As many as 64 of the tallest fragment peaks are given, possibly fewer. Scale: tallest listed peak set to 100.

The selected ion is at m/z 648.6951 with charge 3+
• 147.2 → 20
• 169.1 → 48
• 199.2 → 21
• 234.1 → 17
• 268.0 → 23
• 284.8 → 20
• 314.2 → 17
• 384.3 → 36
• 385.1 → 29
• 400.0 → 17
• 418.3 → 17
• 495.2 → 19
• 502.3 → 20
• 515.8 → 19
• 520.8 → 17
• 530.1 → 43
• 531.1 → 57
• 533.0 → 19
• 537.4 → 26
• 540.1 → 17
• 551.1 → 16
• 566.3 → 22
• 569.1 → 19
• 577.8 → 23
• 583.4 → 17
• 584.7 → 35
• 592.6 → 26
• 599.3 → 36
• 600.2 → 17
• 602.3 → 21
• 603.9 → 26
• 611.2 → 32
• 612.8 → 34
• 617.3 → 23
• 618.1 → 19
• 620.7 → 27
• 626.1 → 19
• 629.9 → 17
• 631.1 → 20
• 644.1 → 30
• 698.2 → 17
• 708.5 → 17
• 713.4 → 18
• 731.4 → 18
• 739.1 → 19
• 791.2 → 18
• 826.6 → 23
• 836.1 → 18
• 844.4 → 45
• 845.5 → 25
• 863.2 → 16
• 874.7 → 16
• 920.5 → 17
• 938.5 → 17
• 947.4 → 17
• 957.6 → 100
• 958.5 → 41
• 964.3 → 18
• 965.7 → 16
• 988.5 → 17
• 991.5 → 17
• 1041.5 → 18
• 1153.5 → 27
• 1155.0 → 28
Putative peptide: SSSPTIAM[+15.9949]PVLLEALALSK
Reliability: 0.99
Cleavages seen: 9 of 18 | Measured neutral mass: 1943.063 Da
Assignments:
• 147.2 → 20 unassigned
• 169.1 → 48 unassigned
• 199.2 → 21 unassigned
• 234.1 → 17 y2+
• 268.0 → 23 unassigned
• 284.8 → 20 unassigned
• 314.2 → 17 unassigned
• 384.3 → 36 unassigned
• 385.1 → 29 unassigned
• 400.0 → 17 y4-H2O+
• 418.3 → 17 y4+
• 495.2 → 19 unassigned
• 502.3 → 20 unassigned
• 515.8 → 19 unassigned
• 520.8 → 17 unassigned
• 530.1 → 43 unassigned
• 531.1 → 57 y5+
• 533.0 → 19 unassigned
• 537.4 → 26 unassigned
• 540.1 → 17 unassigned
• 551.1 → 16 unassigned
• 566.3 → 22 unassigned
• 569.1 → 19 unassigned
• 577.8 → 23 unassigned
• 583.4 → 17 unassigned
• 584.7 → 35 unassigned
• 592.6 → 26 unassigned
• 599.3 → 36 unassigned
• 600.2 → 17 unassigned
• 602.3 → 21 y6+
• 603.9 → 26 unassigned
• 611.2 → 32 unassigned
• 612.8 → 34 unassigned
• 617.3 → 23 unassigned
• 618.1 → 19 unassigned
• 620.7 → 27 unassigned
• 626.1 → 19 b7-H2O+
• 629.9 → 17 unassigned
• 631.1 → 20 unassigned
• 644.1 → 30 b7+
• 698.2 → 17 b14-H2O++
• 708.5 → 17 unassigned
• 713.4 → 18 unassigned
• 731.4 → 18 y7+
• 739.1 → 19 unassigned
• 791.2 → 18 b8+
• 826.6 → 23 unassigned
• 836.1 → 18 unassigned
• 844.4 → 45 y8+
• 845.5 → 25 y8+ 13C
• 863.2 → 16 unassigned
• 874.7 → 16 unassigned
• 920.5 → 17 unassigned
• 938.5 → 17 unassigned
• 947.4 → 17 unassigned
• 957.6 → 100 y9+
• 958.5 → 41 y9+ 13C
• 964.3 → 18 unassigned
• 965.7 → 16 unassigned
• 988.5 → 17 unassigned
• 991.5 → 17 unassigned
• 1041.5 → 18 unassigned
• 1153.5 → 27 y11+
• 1155.0 → 28 unassigned

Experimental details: Organisms in this study: Rattus norvegicus and Mus musculus. The fragment scans are low resolution (about ±0.5 m/z).